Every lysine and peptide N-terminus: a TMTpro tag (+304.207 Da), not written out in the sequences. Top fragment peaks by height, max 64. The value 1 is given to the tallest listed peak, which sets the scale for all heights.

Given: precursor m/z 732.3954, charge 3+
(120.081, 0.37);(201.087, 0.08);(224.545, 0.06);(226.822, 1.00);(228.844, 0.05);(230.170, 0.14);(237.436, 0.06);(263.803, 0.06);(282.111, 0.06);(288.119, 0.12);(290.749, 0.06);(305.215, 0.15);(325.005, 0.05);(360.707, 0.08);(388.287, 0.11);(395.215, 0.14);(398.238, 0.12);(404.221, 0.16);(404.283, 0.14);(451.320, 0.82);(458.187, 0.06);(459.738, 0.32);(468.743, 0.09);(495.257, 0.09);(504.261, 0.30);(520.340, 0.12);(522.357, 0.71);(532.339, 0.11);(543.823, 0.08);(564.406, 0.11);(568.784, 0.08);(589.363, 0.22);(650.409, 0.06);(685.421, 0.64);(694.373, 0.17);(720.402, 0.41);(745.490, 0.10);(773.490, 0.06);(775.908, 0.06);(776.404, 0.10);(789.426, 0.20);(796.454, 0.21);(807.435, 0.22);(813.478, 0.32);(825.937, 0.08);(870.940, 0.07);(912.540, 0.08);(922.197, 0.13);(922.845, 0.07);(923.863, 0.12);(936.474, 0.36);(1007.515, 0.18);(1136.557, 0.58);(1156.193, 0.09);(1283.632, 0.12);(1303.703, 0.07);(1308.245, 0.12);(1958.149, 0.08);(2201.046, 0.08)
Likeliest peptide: VQGMSEAEFVQYAK - 0.99
PTMs: only the fixed ones
Share of listed intensity explained: 55%
Backbone bonds with an ion: 13 of 13
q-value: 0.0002
Protein: Probable cytochrome c (Bd2668, Q6MJV0)
Protein's organism: Bdellovibrio bacteriovorus
Order taken from the database: none
Ion assignments:
- Imm-F, 120.081
- int EA, 201.087
- int SEA, 288.119
- intact tag, 305.215
- b1, 404.283
- y1, 451.320
- y2, 522.357
- b2, 532.339
- b3, 589.363
- y3, 685.421
- b4, 720.402
- b5-H2O, 789.426
- y4-NH3, 796.454
- b5, 807.435
- y4, 813.478
- y5, 912.540
- b6, 936.474
- b7, 1007.515
- b8, 1136.557
- b9, 1283.632

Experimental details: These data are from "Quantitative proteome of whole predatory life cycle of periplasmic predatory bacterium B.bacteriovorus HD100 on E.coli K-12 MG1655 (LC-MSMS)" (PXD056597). organism=Bdellovibrio bacteriovorus HD100. Sample conditions: strain: HD100 and K-12 MG1655; material: cell pellet; genotype: wild type; medium: Ca/HEPES buffer. The sample was digested using trypsin. The instrument used was Orbitrap Fusion Lumos.